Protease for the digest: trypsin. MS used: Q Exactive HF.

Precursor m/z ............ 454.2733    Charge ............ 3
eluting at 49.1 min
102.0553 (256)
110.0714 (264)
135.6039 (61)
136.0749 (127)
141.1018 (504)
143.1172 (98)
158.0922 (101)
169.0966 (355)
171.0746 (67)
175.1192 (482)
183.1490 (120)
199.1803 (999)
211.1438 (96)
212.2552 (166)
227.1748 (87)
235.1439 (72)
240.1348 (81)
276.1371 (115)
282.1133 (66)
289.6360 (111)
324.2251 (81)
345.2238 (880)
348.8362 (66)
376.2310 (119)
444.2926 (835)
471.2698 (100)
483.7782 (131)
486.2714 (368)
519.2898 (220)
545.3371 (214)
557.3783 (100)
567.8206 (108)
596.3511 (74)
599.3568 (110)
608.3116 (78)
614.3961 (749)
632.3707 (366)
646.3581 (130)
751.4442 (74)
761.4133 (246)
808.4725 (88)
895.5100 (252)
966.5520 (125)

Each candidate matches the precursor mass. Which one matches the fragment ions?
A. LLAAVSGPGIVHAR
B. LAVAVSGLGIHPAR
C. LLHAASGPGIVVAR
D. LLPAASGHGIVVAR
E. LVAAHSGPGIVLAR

D, i.e. LLPAASGHGIVVAR. The number of matched b and y ions is 3 for A, 1 for B, 7 for C, 15 for D and 1 for E.

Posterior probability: 0.99
Peak labels:
199.1803	a2
345.2238	y3
444.2926	y4
614.3961	y6
141.1018	PA-CO internal
175.1192	y1
169.0966	PA internal
110.0714	imm. H
895.5100	y9
519.2898	y11^2
483.7782	y10^2
966.5520	y10
183.1490	LP-CO internal
376.2310	y7^2
567.8206	y12^2
158.0922	y1-NH3
557.3783	y5
211.1438	LP internal
808.4725	y8
227.1748	b2
240.1348	PAA internal
324.2251	b3
751.4442	y7
Looks chimeric with: M[+15.9949]KPIIESTVGIR [z=3] - b2 276.1371, b4 486.2714, y5 545.3371, b5 599.3568, y6 632.3707, y7 761.4133